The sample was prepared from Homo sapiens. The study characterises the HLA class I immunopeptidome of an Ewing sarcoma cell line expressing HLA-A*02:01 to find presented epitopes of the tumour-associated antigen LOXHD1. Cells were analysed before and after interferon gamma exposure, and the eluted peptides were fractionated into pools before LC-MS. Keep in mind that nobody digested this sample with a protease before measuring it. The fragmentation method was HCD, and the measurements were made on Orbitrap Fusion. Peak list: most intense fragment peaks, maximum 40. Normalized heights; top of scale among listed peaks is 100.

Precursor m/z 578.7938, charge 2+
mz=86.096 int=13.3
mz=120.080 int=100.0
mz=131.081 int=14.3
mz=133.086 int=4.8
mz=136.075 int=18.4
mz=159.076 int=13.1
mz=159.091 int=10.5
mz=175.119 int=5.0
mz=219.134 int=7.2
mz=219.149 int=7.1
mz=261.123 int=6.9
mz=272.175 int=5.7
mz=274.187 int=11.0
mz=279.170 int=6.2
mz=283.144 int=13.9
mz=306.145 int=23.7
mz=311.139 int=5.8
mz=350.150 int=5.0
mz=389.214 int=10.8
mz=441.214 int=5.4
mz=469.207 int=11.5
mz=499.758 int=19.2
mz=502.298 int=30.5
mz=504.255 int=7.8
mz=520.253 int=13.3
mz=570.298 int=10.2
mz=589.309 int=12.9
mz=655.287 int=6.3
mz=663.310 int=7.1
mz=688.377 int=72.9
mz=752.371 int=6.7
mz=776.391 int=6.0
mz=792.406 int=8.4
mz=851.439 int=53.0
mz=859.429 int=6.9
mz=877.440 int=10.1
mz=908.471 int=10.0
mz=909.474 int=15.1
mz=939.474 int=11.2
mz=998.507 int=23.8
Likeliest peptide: SAFYWIDRV
Reliability: very high, 99%
Formula: C56H77N13O14
Backbone bonds with an ion: 7 of 8
Protein's organism: Homo sapiens
Precursor neutral mass: 1155.573 Da
Residues the ladder does not order: S1-A2
Fragment matches:
Imm-F	120.080
y5	688.377
y6	851.439
y4	502.298
y7	998.507
b3	306.145
y7++	499.758
Imm-Y	136.075
a2	131.081
internal FY-CO	283.144
b8++	520.253
Imm-L/I	86.096
b2	159.076
b4	469.207
y2	274.187
y3	389.214
Imm-W	159.091
b5	655.287
internal FY	311.139
a4	441.214
internal YW	350.150